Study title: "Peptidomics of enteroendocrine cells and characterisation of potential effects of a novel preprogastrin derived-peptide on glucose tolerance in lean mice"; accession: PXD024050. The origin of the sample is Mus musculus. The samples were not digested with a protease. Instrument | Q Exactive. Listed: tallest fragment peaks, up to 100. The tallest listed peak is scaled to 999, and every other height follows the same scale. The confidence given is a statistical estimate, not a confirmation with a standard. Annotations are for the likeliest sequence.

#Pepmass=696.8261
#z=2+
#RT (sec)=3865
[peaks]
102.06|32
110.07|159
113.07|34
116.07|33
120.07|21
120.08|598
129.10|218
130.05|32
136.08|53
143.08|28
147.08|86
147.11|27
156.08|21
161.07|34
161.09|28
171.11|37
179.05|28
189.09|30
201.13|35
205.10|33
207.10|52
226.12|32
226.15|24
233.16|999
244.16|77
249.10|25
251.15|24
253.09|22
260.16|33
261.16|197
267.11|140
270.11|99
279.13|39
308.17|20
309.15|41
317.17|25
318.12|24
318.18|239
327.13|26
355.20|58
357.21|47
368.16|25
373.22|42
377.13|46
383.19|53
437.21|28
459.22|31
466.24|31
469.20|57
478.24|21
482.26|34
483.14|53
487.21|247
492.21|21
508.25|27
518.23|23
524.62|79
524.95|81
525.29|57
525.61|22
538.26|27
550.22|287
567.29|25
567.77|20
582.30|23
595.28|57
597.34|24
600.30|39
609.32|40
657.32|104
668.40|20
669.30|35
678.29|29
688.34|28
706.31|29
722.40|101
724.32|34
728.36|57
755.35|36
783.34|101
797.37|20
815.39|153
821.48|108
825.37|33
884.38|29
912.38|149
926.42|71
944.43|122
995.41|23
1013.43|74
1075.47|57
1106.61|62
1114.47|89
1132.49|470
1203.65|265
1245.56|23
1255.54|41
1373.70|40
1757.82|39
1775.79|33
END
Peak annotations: y1 120.07, y4 487.21, y5 600.30, y6 657.32, y7 728.36, y8 815.39, y9 944.43, y10 1075.47, y11 1132.49, b2 261.16, b3 318.18, y1-18 102.06, y4-18 469.20, y8-18 797.37, y9-18 926.42, y11-18 1114.47, a2 233.16, internal-IG 171.11, internal-HE-18 249.10, internal-IH 251.15, internal-HE 267.11, internal-GIH 308.17, internal-HET 368.16, internal-GIHE 437.21, imm. H 110.07, imm. F 120.08
Suggested sequence: FIGMESAGIHETT [high, 99%]
Molecular formula: C60H93N15O21S; Theoretical neutral mass: 1391.6391 Da; Mass error: -1.1 ppm; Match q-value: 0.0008; Precursor neutral mass: 1391.638 Da; Residues the ladder does not order: F1-I2, H10-T12